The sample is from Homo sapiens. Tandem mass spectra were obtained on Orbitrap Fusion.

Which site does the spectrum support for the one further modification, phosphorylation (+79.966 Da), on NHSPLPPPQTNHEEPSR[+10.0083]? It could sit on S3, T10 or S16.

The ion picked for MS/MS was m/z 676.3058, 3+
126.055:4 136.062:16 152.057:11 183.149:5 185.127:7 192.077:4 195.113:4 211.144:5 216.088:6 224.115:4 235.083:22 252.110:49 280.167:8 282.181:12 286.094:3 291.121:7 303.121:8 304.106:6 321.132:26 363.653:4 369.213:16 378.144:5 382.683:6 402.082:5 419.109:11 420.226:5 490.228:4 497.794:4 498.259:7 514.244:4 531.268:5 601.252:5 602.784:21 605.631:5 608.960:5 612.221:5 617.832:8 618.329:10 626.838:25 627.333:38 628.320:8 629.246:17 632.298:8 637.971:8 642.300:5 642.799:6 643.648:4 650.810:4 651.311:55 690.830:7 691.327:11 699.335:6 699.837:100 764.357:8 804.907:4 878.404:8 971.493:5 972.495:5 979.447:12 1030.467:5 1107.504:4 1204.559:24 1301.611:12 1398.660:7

site: S3 | peptide: NHS[+79.9663]PLPPPQTNHEEPSR[+10.0083]. Placement on S3 fits y_11++ at 651.311, y_12++ at 699.837 and y_10+ at 1204.559; placement on T10 does not. The assignment to S3 agrees with y_11++ at 651.311, y_12++ at 699.837 and y_10+ at 1204.559, while the assignment to S16 does not.

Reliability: 99%
Fragment ions: y_12++ 699.84, y_11++ 651.31, b_2+ 252.11, b_3-H3PO4+ 321.13, y_10+ 1204.56, b_2-NH3+ 235.08, y_10++ 602.78, b_5+ 629.25, y_3+ 369.21, y_11+ 1301.61, y_8+ 979.45, y_12-NH3++ 691.33, b_3+ 419.11, b_6-H3PO4+ 628.32, y_6+ 764.36, y_7+ 878.40, y_12+ 1398.66, y_12-H2O++ 690.83, y_4+ 498.26, y_1+ 185.13, y_6++ 382.68, y_11-NH3++ 642.80, internal-PL 211.14, b_5-H3PO4+ 531.27, internal-PL-CO 183.15, b_3-NH3+ 402.08, b_5-NH3+ 612.22, y_11-H2O++ 642.30, a_5+ 601.25, internal-S[+79.9663]PL 378.14, internal-PPPQ 420.23, b_6++ 363.65, precursor-H3PO4+++ 643.65, y_9+ 1107.50, internal-PP 195.11, a_2+ 224.12, y_8++ 490.23, y_14++ 804.91